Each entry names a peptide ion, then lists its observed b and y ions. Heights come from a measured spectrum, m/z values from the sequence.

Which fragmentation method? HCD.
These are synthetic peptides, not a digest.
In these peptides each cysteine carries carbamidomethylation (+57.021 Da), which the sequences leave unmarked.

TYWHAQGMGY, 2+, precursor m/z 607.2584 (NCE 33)
182.081 999 y1
239.103 939 y2
265.118 90 b2
370.143 40 y3
394.180 50 b6^2
422.690 30 b7^2
427.165 30 y4
451.198 50 b3
488.211 10 b8^2
555.223 20 y5
588.257 220 b4
626.260 50 y6
659.294 260 b5
763.319 50 y7
787.352 150 b6
844.374 460 b7
949.398 120 y8
975.414 120 b8
1032.436 80 b9

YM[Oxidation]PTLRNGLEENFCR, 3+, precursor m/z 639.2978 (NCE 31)
175.119 30 y1
311.106 90 b2
596.261 20 y4
704.344 20 y11^2
725.304 30 y5
754.867 30 y12^2
803.394 999 y13^2
854.346 20 y6
876.911 10 y14^2

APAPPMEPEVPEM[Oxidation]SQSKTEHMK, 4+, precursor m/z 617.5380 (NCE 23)
169.097 10 b2
240.134 10 b3
337.187 10 b4
434.240 40 b5
483.555 430 y12^3
516.578 50 y13^3
565.280 80 b6
591.943 390 y15^3
676.303 30 y11^2
694.323 210 b7
724.829 999 y12^2
743.339 30 y19^3
774.363 110 y13^2
838.885 10 y14^2
887.411 160 y15^2
920.418 290 b9
1019.487 100 b10

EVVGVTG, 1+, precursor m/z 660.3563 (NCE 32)
177.087 460 y2
229.118 679 b2
276.155 60 y3
328.187 150 b3
333.177 40 y4
385.208 999 b4
432.245 140 y5
484.277 120 b5
585.324 30 b6

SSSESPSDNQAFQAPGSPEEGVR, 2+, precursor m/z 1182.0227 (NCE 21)
175.119 40 y1
331.209 50 y3
460.251 30 y4
478.178 20 b5
686.347 270 y6
773.379 40 y7
777.290 60 b8
830.400 30 y8
891.333 30 b9
927.453 999 y9
943.437 280 y18^2
986.953 120 y19^2
998.490 320 y10
1019.391 60 b10
1051.475 20 y20^2
1090.428 90 b11
1094.991 40 y21^2
1126.549 160 y11
1138.507 10 y22^2
1237.497 100 b12
1273.617 110 y12
1344.654 80 y13
1365.555 140 b13
1436.592 420 b14
1472.713 20 y14
1586.756 30 y15
1590.667 10 b16
1677.699 60 b17
1885.868 20 y18

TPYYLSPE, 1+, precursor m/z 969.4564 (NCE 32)
199.108 240 b2
245.113 609 y2
332.145 190 y3
362.171 999 b3
525.234 729 b4
638.318 190 b5
725.350 110 b6

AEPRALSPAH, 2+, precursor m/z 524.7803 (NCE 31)
156.077 859 y1
201.087 60 b2
227.114 50 y2
324.167 120 y3
411.199 50 y4
411.727 20 b8^2
424.741 500 y8^2
489.262 10 y9^2
525.278 999 b5
638.362 50 b6
725.394 160 b7
822.447 10 b8
848.474 80 y8
893.484 569 b9

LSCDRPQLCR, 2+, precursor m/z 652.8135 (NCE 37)
175.119 767 y1
201.123 139 b2
335.150 139 y2
415.227 837 y6^2
448.234 139 y3
472.740 93 y7^2
596.271 93 y9^2
632.282 186 b5
673.345 999 y5
857.393 163 b7
970.477 93 b8
1130.508 116 b9

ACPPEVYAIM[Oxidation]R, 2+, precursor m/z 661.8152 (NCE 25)
232.075 70 b2
497.755 20 y8^2
546.281 999 y9^2
994.503 30 y8
1091.555 110 y9

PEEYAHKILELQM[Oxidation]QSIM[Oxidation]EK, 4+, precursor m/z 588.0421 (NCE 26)
147.113 59 y1
227.103 147 b2
276.155 88 y2
356.145 59 b3
376.186 59 y6^2
423.191 294 y3
428.203 147 b7^2
441.903 176 b11^3
449.704 382 y7^2
484.589 705 b12^3
484.745 59 b8^2
513.733 59 y8^2
533.601 529 b13^3
536.275 441 y4
541.287 147 b9^2
576.287 206 b14^3
605.298 264 b15^3
605.809 411 b10^2
623.307 999 y5
662.351 617 b11^2
726.380 617 b12^2
751.365 764 y6
799.898 176 b13^2
898.401 529 y7

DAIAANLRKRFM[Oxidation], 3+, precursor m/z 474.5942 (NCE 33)
166.053 10 y1
187.071 130 b2
300.155 30 b3
490.777 20 y7^2
526.295 190 y8^2
561.814 999 y9^2
618.356 440 y10^2
653.874 10 y11^2

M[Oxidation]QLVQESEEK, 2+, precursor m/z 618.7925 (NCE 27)
147.113 80 y1
276.101 659 b2
276.155 100 y2
389.185 549 b3
405.198 30 y3
488.254 180 b4
492.230 190 y4
616.312 40 b5
621.273 250 y5
745.355 40 b6
749.331 589 y6
832.387 10 b7
848.400 999 y7
961.484 919 y8
1089.542 80 y9

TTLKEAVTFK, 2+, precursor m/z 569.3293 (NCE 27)
147.113 529 y1
203.103 579 b2
294.181 420 y2
316.187 50 b3
395.229 380 y3
411.740 210 y7^2
422.742 30 b8^2
444.282 50 b4
468.282 999 y8^2
494.297 110 y4
518.805 549 y9^2
565.334 330 y5
573.324 150 b5
644.361 110 b6
694.377 839 y6
743.430 180 b7
822.472 749 y7
844.477 190 b8
935.556 569 y8
991.546 90 b9
1036.604 20 y9